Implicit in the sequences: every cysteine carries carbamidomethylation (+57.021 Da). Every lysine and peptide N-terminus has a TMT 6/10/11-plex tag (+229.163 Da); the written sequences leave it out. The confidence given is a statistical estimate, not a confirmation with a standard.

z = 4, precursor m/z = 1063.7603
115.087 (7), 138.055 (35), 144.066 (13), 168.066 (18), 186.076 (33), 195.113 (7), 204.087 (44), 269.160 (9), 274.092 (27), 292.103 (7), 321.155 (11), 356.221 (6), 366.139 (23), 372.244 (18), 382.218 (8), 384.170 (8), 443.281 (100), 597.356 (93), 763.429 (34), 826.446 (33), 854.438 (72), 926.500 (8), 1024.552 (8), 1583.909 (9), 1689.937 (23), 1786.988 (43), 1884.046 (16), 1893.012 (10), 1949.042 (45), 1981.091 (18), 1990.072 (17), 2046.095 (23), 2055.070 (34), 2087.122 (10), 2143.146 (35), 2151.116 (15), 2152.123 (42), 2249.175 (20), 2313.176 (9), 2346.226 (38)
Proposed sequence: no peptide assigned
Neutral mass: 4251.012 Da

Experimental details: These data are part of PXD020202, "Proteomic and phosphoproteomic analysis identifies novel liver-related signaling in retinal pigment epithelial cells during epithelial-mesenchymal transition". organism=Homo sapiens. Urea lysis, reduction/alkylation, trypsin digestion, TMT 10-plex labelling, high-pH reversed-phase fractionation (24 global, 12 Fe3+-IMAC phospho fractions), nano C18 LC on Q Exactive, data-dependent HCD top 12. Sample details: strain: hiPSC-derived retinal pigment epithelium (from IMR-90 fibroblast iPSCs); material: cells. The digest was prepared with trypsin. Instrument = Q Exactive. Multiply charged fragments may be listed at their singly charged m/z, since the data were charge-deconvoluted.